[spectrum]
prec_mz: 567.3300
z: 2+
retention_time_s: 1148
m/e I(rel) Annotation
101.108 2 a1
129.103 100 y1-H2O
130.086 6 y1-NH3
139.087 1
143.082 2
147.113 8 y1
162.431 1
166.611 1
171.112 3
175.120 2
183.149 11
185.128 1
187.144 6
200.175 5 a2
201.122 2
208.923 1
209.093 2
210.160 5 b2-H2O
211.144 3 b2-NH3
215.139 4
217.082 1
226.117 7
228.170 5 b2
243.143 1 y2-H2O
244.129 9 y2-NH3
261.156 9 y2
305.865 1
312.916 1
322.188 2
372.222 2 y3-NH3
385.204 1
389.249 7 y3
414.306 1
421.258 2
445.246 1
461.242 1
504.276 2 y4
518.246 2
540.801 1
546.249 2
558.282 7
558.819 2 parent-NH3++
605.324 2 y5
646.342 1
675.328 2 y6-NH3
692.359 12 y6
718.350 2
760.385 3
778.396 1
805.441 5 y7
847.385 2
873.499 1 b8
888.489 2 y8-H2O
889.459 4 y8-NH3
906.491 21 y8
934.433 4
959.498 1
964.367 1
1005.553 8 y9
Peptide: KVTLSTDKNK - 99%
Mods: none
Elemental formula: C48H88N14O17
Bonds covered: 9 of 9
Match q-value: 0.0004
Taxon: Homo sapiens
Precursor neutral mass: 1132.645 Da

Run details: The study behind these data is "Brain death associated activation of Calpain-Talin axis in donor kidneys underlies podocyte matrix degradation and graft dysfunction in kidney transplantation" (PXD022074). The sample derives from Homo sapiens. Recorded for this sample: run type: fraction series; material: kidney cortex biopsy, pooled; fraction: gel slice 06. Digestion of the proteins employed trypsin. Spectrometer: Q Exactive HF.